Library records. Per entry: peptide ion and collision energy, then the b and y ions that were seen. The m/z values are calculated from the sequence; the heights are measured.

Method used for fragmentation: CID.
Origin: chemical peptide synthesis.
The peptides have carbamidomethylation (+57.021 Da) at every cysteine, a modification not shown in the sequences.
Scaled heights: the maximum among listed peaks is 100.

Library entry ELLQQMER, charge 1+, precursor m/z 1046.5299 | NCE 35
x = 304.162 | int = 1 | ion = y2
x = 356.218 | int = 2 | ion = b3
x = 435.202 | int = 4 | ion = y3
x = 484.277 | int = 5 | ion = b4
x = 563.261 | int = 5 | ion = y4
x = 612.335 | int = 7 | ion = b5
x = 691.319 | int = 7 | ion = y5
x = 743.376 | int = 5 | ion = b6
x = 804.403 | int = 13 | ion = y6
x = 872.418 | int = 6 | ion = b7
x = 917.487 | int = 100 | ion = y7

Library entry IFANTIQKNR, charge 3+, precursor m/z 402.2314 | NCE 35
x = 145.085 | int = 1 | ion = y2²⁺
x = 175.119 | int = 1 | ion = y1
x = 209.132 | int = 1 | ion = y3²⁺
x = 261.160 | int = 13 | ion = b2
x = 273.161 | int = 1 | ion = y4²⁺
x = 289.162 | int = 1 | ion = y2
x = 329.703 | int = 1 | ion = y5²⁺
x = 332.197 | int = 1 | ion = b3
x = 380.227 | int = 1 | ion = y6²⁺
x = 417.257 | int = 1 | ion = y3
x = 437.249 | int = 5 | ion = y7²⁺
x = 446.240 | int = 1 | ion = b4
x = 472.767 | int = 100 | ion = y8²⁺
x = 515.788 | int = 1 | ion = b9²⁺
x = 545.315 | int = 2 | ion = y4
x = 546.301 | int = 46 | ion = y9²⁺
x = 547.287 | int = 36 | ion = b5
x = 658.399 | int = 1 | ion = y5
x = 660.372 | int = 1 | ion = b6
x = 759.447 | int = 1 | ion = y6
x = 788.430 | int = 1 | ion = b7

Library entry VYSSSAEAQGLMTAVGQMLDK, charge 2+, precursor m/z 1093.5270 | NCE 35
x = 350.171 | int = 1 | ion = b3
x = 375.224 | int = 6 | ion = y3
x = 437.203 | int = 1 | ion = b4
x = 506.264 | int = 16 | ion = y4
x = 524.235 | int = 1 | ion = b5
x = 547.273 | int = 1 | ion = y10²⁺
x = 595.272 | int = 3 | ion = b6
x = 632.325 | int = 2 | ion = y12²⁺
x = 634.323 | int = 5 | ion = y5
x = 691.344 | int = 100 | ion = y6
x = 696.355 | int = 4 | ion = y13²⁺
x = 724.315 | int = 9 | ion = b7
x = 731.873 | int = 3 | ion = y14²⁺
x = 790.413 | int = 51 | ion = y7
x = 795.352 | int = 11 | ion = b8
x = 796.395 | int = 3 | ion = y15²⁺
x = 861.450 | int = 44 | ion = y8
x = 875.429 | int = 2 | ion = y17²⁺
x = 918.945 | int = 3 | ion = y18²⁺
x = 923.411 | int = 30 | ion = b9
x = 962.461 | int = 90 | ion = y19²⁺
x = 962.498 | int = 90 | ion = y9
x = 980.432 | int = 9 | ion = b10
x = 1043.993 | int = 1 | ion = y20²⁺
x = 1093.516 | int = 1 | ion = b11
x = 1093.538 | int = 1 | ion = y10
x = 1206.622 | int = 26 | ion = y11
x = 1224.557 | int = 23 | ion = b12
x = 1263.644 | int = 97 | ion = y12
x = 1325.604 | int = 14 | ion = b13
x = 1391.702 | int = 43 | ion = y13
x = 1396.641 | int = 17 | ion = b14
x = 1462.739 | int = 44 | ion = y14
x = 1495.710 | int = 37 | ion = b15
x = 1552.731 | int = 6 | ion = b16
x = 1591.782 | int = 20 | ion = y15
x = 1662.819 | int = 11 | ion = y16
x = 1680.790 | int = 12 | ion = b17
x = 1749.851 | int = 3 | ion = y17
x = 1811.830 | int = 8 | ion = b18
x = 1836.883 | int = 1 | ion = y18
x = 1923.915 | int = 1 | ion = y19
x = 1924.914 | int = 7 | ion = b19

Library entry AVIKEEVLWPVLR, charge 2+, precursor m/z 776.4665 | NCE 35
x = 284.197 | int = 2 | ion = b3
x = 288.203 | int = 2 | ion = y2
x = 335.692 | int = 1 | ion = b6²⁺
x = 385.226 | int = 1 | ion = b7²⁺
x = 387.271 | int = 3 | ion = y3
x = 392.247 | int = 1 | ion = y6²⁺
x = 412.292 | int = 3 | ion = b4
x = 484.324 | int = 76 | ion = y4
x = 506.303 | int = 1 | ion = y8²⁺
x = 541.334 | int = 12 | ion = b5
x = 583.334 | int = 1 | ion = b10²⁺
x = 632.869 | int = 1 | ion = b11²⁺
x = 634.872 | int = 33 | ion = y10²⁺
x = 670.377 | int = 100 | ion = b6
x = 670.404 | int = 100 | ion = y5
x = 689.411 | int = 1 | ion = b12²⁺
x = 691.414 | int = 29 | ion = y11²⁺
x = 740.948 | int = 3 | ion = y12²⁺
x = 769.445 | int = 9 | ion = b7
x = 783.488 | int = 35 | ion = y6
x = 882.529 | int = 69 | ion = b8
x = 882.556 | int = 69 | ion = y7
x = 1011.599 | int = 37 | ion = y8
x = 1068.609 | int = 42 | ion = b9
x = 1140.641 | int = 53 | ion = y9
x = 1165.662 | int = 1 | ion = b10
x = 1264.730 | int = 2 | ion = b11
x = 1268.736 | int = 10 | ion = y10
x = 1377.814 | int = 5 | ion = b12
x = 1381.820 | int = 2 | ion = y11

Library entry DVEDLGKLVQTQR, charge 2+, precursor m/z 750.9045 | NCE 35
x = 215.103 | int = 4 | ion = b2
x = 303.178 | int = 19 | ion = y2
x = 344.145 | int = 17 | ion = b3
x = 379.190 | int = 2 | ion = b7²⁺
x = 404.225 | int = 18 | ion = y3
x = 459.172 | int = 33 | ion = b4
x = 465.280 | int = 12 | ion = y8²⁺
x = 485.266 | int = 9 | ion = b9²⁺
x = 521.822 | int = 33 | ion = y9²⁺
x = 532.284 | int = 52 | ion = y4
x = 549.295 | int = 8 | ion = b10²⁺
x = 572.256 | int = 25 | ion = b5
x = 579.336 | int = 31 | ion = y10²⁺
x = 629.278 | int = 22 | ion = b6
x = 631.352 | int = 67 | ion = y5
x = 643.857 | int = 43 | ion = y11²⁺
x = 693.391 | int = 55 | ion = y12²⁺
x = 744.436 | int = 92 | ion = y6
x = 757.373 | int = 3 | ion = b7
x = 870.457 | int = 25 | ion = b8
x = 872.531 | int = 30 | ion = y7
x = 929.553 | int = 100 | ion = y8
x = 969.525 | int = 24 | ion = b9
x = 1042.637 | int = 20 | ion = y9
x = 1097.584 | int = 7 | ion = b10
x = 1157.664 | int = 9 | ion = y10
x = 1198.631 | int = 9 | ion = b11
x = 1326.690 | int = 41 | ion = b12
x = 1385.775 | int = 2 | ion = y12

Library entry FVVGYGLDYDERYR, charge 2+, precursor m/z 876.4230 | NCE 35
x = 247.144 | int = 2 | ion = b2
x = 338.182 | int = 14 | ion = y2
x = 346.213 | int = 3 | ion = b3
x = 403.234 | int = 4 | ion = b4
x = 494.283 | int = 22 | ion = y3
x = 508.725 | int = 3 | ion = y7²⁺
x = 565.267 | int = 3 | ion = y8²⁺
x = 566.297 | int = 9 | ion = b5
x = 593.778 | int = 7 | ion = y9²⁺
x = 623.319 | int = 100 | ion = b6
x = 623.326 | int = 100 | ion = y4
x = 675.310 | int = 13 | ion = y10²⁺
x = 703.820 | int = 30 | ion = y11²⁺
x = 736.403 | int = 8 | ion = b7
x = 738.353 | int = 6 | ion = y5
x = 753.355 | int = 44 | ion = y12²⁺
x = 789.367 | int = 1 | ion = b13²⁺
x = 802.889 | int = 8 | ion = y13²⁺
x = 851.430 | int = 29 | ion = b8
x = 901.416 | int = 82 | ion = y6
x = 1014.493 | int = 3 | ion = b9
x = 1016.443 | int = 7 | ion = y7
x = 1129.520 | int = 22 | ion = b10
x = 1129.527 | int = 22 | ion = y8
x = 1186.549 | int = 6 | ion = y9
x = 1258.563 | int = 3 | ion = b11
x = 1349.612 | int = 3 | ion = y10
x = 1406.634 | int = 4 | ion = y11
x = 1414.664 | int = 9 | ion = b12
x = 1505.702 | int = 2 | ion = y12
x = 1577.727 | int = 10 | ion = b13
x = 1604.770 | int = 1 | ion = y13

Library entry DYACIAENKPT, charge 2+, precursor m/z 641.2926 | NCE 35
x = 217.118 | int = 31 | ion = y2
x = 279.098 | int = 8 | ion = b2
x = 330.172 | int = 2 | ion = y6²⁺
x = 345.213 | int = 13 | ion = y3
x = 350.135 | int = 7 | ion = b3
x = 386.714 | int = 2 | ion = y7²⁺
x = 459.256 | int = 14 | ion = y4
x = 466.729 | int = 4 | ion = y8²⁺
x = 502.247 | int = 16 | ion = y9²⁺
x = 510.165 | int = 15 | ion = b4
x = 533.237 | int = 16 | ion = b9²⁺
x = 581.763 | int = 100 | ion = b10²⁺
x = 583.779 | int = 35 | ion = y10²⁺
x = 588.299 | int = 29 | ion = y5
x = 623.249 | int = 83 | ion = b5
x = 659.336 | int = 45 | ion = y6
x = 694.286 | int = 20 | ion = b6
x = 772.420 | int = 23 | ion = y7
x = 823.329 | int = 17 | ion = b7
x = 932.451 | int = 16 | ion = y8
x = 937.372 | int = 14 | ion = b8
x = 1003.488 | int = 11 | ion = y9
x = 1065.467 | int = 60 | ion = b9
x = 1162.520 | int = 3 | ion = b10

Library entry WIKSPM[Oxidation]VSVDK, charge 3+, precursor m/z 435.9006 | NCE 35
x = 147.113 | int = 4 | ion = y1
x = 181.108 | int = 3 | ion = y3²⁺
x = 224.624 | int = 1 | ion = y4²⁺
x = 258.152 | int = 1 | ion = b4²⁺
x = 262.140 | int = 2 | ion = y2
x = 274.158 | int = 3 | ion = y5²⁺
x = 300.171 | int = 8 | ion = b2
x = 306.679 | int = 2 | ion = b5²⁺
x = 347.676 | int = 1 | ion = y6²⁺
x = 361.208 | int = 6 | ion = y3
x = 380.197 | int = 9 | ion = b6²⁺
x = 396.202 | int = 5 | ion = y7²⁺
x = 428.266 | int = 1 | ion = b3
x = 429.731 | int = 11 | ion = b7²⁺
x = 439.718 | int = 4 | ion = y8²⁺
x = 448.240 | int = 16 | ion = y4
x = 473.247 | int = 2 | ion = b8²⁺
x = 503.766 | int = 100 | ion = y9²⁺
x = 515.298 | int = 2 | ion = b4
x = 522.781 | int = 2 | ion = b9²⁺
x = 560.308 | int = 40 | ion = y10²⁺
x = 580.294 | int = 7 | ion = b10²⁺
x = 612.350 | int = 3 | ion = b5
x = 694.344 | int = 2 | ion = y6
x = 759.386 | int = 1 | ion = b6
x = 791.397 | int = 1 | ion = y7
x = 858.454 | int = 1 | ion = b7
x = 878.429 | int = 5 | ion = y8
x = 945.486 | int = 1 | ion = b8

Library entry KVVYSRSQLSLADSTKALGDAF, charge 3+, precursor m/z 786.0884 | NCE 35
x = 228.171 | int = 1 | ion = b2
x = 237.123 | int = 2 | ion = y2
x = 289.171 | int = 1 | ion = b5²⁺
x = 327.239 | int = 4 | ion = b3
x = 352.150 | int = 1 | ion = y3
x = 361.198 | int = 1 | ion = y7²⁺
x = 367.221 | int = 1 | ion = b6²⁺
x = 409.172 | int = 4 | ion = y4
x = 455.237 | int = 3 | ion = y9²⁺
x = 490.302 | int = 2 | ion = b4
x = 522.256 | int = 12 | ion = y5
x = 531.309 | int = 13 | ion = b9²⁺
x = 548.269 | int = 4 | ion = y11²⁺
x = 574.825 | int = 7 | ion = b10²⁺
x = 577.334 | int = 12 | ion = b5
x = 593.293 | int = 6 | ion = y6
x = 631.367 | int = 34 | ion = b11²⁺
x = 648.328 | int = 4 | ion = y13²⁺
x = 666.885 | int = 48 | ion = b12²⁺
x = 704.870 | int = 8 | ion = y14²⁺
x = 721.388 | int = 37 | ion = y7
x = 724.399 | int = 64 | ion = b13²⁺
x = 733.436 | int = 10 | ion = b6
x = 767.915 | int = 42 | ion = b14²⁺
x = 812.415 | int = 4 | ion = y16²⁺
x = 818.439 | int = 18 | ion = b15²⁺
x = 820.468 | int = 6 | ion = b7
x = 822.436 | int = 9 | ion = y8
x = 882.486 | int = 14 | ion = b16²⁺
x = 890.465 | int = 3 | ion = y17²⁺
x = 909.468 | int = 43 | ion = y9
x = 918.005 | int = 17 | ion = b17²⁺
x = 933.981 | int = 15 | ion = y18²⁺
x = 948.526 | int = 8 | ion = b8
x = 974.547 | int = 81 | ion = b18²⁺
x = 1003.057 | int = 17 | ion = b19²⁺
x = 1015.513 | int = 23 | ion = y19²⁺
x = 1024.495 | int = 25 | ion = y10
x = 1060.571 | int = 40 | ion = b20²⁺
x = 1061.610 | int = 15 | ion = b9
x = 1065.047 | int = 30 | ion = y20²⁺
x = 1096.089 | int = 100 | ion = b21²⁺
x = 1114.582 | int = 70 | ion = y21²⁺
x = 1148.642 | int = 3 | ion = b10
x = 1208.616 | int = 4 | ion = y12
x = 1261.726 | int = 3 | ion = b11
x = 1295.648 | int = 4 | ion = y13
x = 1332.763 | int = 1 | ion = b12
x = 1408.732 | int = 1 | ion = y14
x = 1447.790 | int = 1 | ion = b13
x = 1534.822 | int = 1 | ion = b14
x = 1536.790 | int = 1 | ion = y15
x = 1623.822 | int = 1 | ion = y16
x = 1635.870 | int = 1 | ion = b15